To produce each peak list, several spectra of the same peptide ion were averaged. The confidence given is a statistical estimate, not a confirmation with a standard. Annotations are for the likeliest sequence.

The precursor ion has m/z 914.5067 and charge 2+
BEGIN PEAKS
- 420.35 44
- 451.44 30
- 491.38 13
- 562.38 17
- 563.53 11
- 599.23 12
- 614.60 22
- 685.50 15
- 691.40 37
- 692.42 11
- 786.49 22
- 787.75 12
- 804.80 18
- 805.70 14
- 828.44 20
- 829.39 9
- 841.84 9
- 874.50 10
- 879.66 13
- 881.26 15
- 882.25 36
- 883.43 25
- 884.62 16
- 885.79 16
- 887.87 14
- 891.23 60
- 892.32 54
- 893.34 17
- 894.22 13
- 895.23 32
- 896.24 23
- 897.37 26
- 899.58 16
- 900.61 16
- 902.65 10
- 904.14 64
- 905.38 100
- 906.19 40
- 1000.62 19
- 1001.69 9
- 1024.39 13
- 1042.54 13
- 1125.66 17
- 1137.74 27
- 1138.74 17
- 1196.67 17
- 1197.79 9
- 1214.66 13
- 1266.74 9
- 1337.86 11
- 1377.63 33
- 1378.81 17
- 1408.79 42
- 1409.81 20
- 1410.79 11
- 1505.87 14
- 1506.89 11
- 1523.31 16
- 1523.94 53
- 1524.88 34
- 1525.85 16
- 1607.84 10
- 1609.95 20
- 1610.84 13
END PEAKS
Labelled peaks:
451.44	y1 +K[iTRAQ8plex]
685.50	y3 +AY
786.49	y4 +T
899.58	y5 +L
1000.62	y6 +T
1137.74	y7 +H
1266.74	y8 +E
1337.86	y9 +A
1408.79	y10 +A
420.35	b1 +[iTRAQ8plex]-D
491.38	b2 +A
562.38	b3 +A
691.40	b4 +E
828.44	b5 +H
1042.54	b7 +TL
1214.66	b9 +TA
1377.63	b10 +Y
1125.66	b8-H2O
1196.67	b9-H2O
905.38	p-H2O++
692.42	b4 isotope
829.39	b5 isotope
1001.69	y6 isotope
1138.74	y7 isotope
1197.79	b9-H2O isotope
1378.81	b10 isotope
1409.81	y10 isotope
Best candidate: [iTRAQ8plex]-DAAEHTLTAYK[iTRAQ8plex] [confident, 99%]
Modified residues: an iTRAQ 8-plex tag on the N-terminus and an iTRAQ 8-plex tag on K11
Molecular formula: C67[13C]14H130N20[15N]2O25
Theoretical neutral mass: 1826.9988 Da
Residues the ladder does not order: none

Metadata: Derived from Arabidopsis thaliana. The method of fragmentation was CID. MS2 resolution: low (0.5 m/z tolerance).